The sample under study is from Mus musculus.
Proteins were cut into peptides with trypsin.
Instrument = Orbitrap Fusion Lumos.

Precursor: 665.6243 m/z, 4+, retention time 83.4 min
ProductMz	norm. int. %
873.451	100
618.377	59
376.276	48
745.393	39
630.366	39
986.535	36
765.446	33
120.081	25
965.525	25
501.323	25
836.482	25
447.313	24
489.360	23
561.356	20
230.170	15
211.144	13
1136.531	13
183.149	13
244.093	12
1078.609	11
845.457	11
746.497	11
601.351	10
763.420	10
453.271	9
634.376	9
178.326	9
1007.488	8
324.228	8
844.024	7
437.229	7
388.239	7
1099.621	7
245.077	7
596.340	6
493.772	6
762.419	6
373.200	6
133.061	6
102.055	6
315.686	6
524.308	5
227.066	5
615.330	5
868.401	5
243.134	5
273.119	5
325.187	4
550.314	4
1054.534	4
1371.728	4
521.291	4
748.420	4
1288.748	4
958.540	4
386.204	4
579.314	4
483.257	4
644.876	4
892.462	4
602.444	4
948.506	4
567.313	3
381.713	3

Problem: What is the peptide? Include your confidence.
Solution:
1) (tmt)-GTLEDQIISANPLLEAFGNAK(tmt)	99%

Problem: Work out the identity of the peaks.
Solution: 376.276 is y1; 447.313 is y2; 561.356 is y3; 618.377 is y4; 765.446 is y5; 836.482 is y6; 965.525 is y7; 1078.609 is y8; 1288.748 is y10; 644.876 is y10 2+; 388.239 is b2; 501.323 is b3; 630.366 is b4; 745.393 is b5; 873.451 is b6; 986.535 is b7; 1099.621 is b8; 1371.728 is b11; 601.351 is y4-NH3; 748.420 is y5-NH3; 948.506 is y7-NH3; 845.457 is a6; 958.540 is a7; 183.149 is internal-PL-CO; 211.144 is internal-PL; 227.066 is internal-ED-H2O; 243.134 is internal-LE; 244.093 is internal-DQ; 245.077 is internal-ED; 273.119 is internal-SAN; 324.228 is internal-PLL; 325.187 is internal-NPL; 386.204 is internal-ISAN; 453.271 is internal-PLLE; 524.308 is internal-PLLEA; 102.055 is imm(E); 120.081 is imm(F); 230.170 is tag ion

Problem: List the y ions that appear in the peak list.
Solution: y1, y2, y3, y4, y5, y6, y7, y8 and y10.

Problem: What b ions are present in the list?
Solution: b2, b3, b4, b5, b6, b7, b8 and b11.

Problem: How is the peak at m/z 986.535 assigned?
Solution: The ion observed at m/z 986.535 is b7. It represents the first 7 residues (GTLEDQI), charge 1+.